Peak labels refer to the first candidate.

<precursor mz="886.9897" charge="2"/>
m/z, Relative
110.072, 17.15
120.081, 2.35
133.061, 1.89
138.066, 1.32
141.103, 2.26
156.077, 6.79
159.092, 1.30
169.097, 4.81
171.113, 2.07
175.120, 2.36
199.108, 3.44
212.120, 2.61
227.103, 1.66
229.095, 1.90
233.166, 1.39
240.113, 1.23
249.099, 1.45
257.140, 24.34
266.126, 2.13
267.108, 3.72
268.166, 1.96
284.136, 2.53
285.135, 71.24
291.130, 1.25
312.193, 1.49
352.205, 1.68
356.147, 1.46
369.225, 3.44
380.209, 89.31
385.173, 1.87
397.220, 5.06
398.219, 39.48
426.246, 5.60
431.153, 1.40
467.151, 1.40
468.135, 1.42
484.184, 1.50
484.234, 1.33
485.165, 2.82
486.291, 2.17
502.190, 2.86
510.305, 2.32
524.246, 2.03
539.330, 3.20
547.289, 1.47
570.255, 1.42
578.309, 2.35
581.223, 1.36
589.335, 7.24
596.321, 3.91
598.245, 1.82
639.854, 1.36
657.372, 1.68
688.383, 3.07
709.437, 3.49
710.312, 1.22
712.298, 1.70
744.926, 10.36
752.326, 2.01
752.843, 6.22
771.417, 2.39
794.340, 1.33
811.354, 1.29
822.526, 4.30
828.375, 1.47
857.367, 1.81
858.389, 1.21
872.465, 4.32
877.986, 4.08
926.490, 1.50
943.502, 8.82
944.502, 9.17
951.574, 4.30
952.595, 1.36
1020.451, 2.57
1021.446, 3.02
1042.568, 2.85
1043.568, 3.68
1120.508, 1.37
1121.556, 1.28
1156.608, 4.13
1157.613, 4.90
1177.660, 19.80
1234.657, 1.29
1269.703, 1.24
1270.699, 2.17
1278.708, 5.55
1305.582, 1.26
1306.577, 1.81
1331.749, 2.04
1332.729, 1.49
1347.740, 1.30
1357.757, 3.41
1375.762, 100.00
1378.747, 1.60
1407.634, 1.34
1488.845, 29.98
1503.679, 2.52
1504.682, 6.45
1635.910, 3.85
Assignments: 175.12 -> y1+ +R | 369.23 -> y3+ +PP | 426.25 -> y4+ +G | 539.33 -> y5+ +L | 709.44 -> y7+ +GL | 822.53 -> y8+ +L | 951.57 -> y9+ +E | 1177.66 -> y11+ +PE | 589.34 -> y11++ | 1278.71 -> y12+ +T | 639.85 -> y12++ | 1375.76 -> y13+ +P | 688.38 -> y13++ | 1488.85 -> y14+ +L | 744.93 -> y14++ | 1635.91 -> y15+ +F | 285.14 -> b2+ +HF | 398.22 -> b3+ +L | 596.32 -> b5+ +PT | 1121.56 -> b10+ | 1234.66 -> b11+ +L | 1347.74 -> b12+ +L | 1357.76 -> y13-H2O+ | 380.21 -> b3-H2O+ | 578.31 -> b5-H2O+ | 257.14 -> a2+ | 877.99 -> p-H2O++ | 171.11 -> LG internal | 199.11 -> PT internal | 227.10 -> PE internal | 268.17 -> LGP internal | 312.19 -> LPT internal | 356.15 -> PEE internal | 110.07 -> imm. H | 120.08 -> imm. F
Top candidate: HFLPTPEELGLLGPPR
Conf.: 0.99
Formula: C83H129N21O22
Precursor mass error: +1.5 ppm
Backbone bonds with an ion: 13 of 15
From protein: Interleukin-27 receptor subunit alpha (IL27RA, Q6UWB1)
Organism: Homo sapiens
Precursor neutral mass: 1771.965 Da

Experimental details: Sampled organism(s): Homo sapiens. Proteins were subjected to digestion with trypsin. The fragments were produced by HCD.